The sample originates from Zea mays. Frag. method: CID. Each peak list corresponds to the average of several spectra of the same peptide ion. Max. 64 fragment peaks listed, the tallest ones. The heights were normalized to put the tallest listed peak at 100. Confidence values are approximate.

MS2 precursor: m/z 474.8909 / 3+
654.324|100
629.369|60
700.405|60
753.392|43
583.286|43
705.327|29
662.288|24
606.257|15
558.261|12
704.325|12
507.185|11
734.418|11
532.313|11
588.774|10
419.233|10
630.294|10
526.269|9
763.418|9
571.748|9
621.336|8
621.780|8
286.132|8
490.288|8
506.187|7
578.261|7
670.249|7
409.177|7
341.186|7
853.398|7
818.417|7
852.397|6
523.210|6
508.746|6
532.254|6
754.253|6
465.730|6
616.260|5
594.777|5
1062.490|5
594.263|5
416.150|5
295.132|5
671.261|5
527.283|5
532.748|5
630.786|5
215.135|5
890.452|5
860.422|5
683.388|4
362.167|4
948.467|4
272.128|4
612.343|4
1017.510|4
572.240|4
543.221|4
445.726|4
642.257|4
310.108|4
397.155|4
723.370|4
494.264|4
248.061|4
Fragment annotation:
- 526.269: y4
- 583.286: y5 +G
- 654.324: y6 +A
- 753.392: y7 +V
- 890.452: y8 +H
- 445.726: y8^2
- 1062.490: y10 +N(+0.98)G
- 588.774: y11^2 +N
- 662.288: y12^2 +M(+15.99)
- 670.249: b6
- 465.730: y9-NH3^2
- 630.294: y12-CH4SO^2
- 606.257: b6-CH4SO
- 705.327: b7-CH4SO
- 616.260: b12-NH3^2
- 642.257: a6
- 310.108: int. N(+0.98)GH
- 409.177: int. N(+0.98)GHV
- 630.786: y12-CH4SO^2+i
- 671.261: b6+i
Potential peptides:
- VM(+15.99)NN(+0.98)GHVAGFFGR | 0.90
- VM(+15.99)N(+0.98)NGHVAGFFGR | 0.10
Same sequence; the site is what is uncertain.
Modified residues: oxidation on M2 and deamidation on N4; Chemical formula: C62H91N19O18S; Intensity explained: 46%; Cleavages seen: 8 of 12; Order not shown by the fragments: N4-G5, F10-R13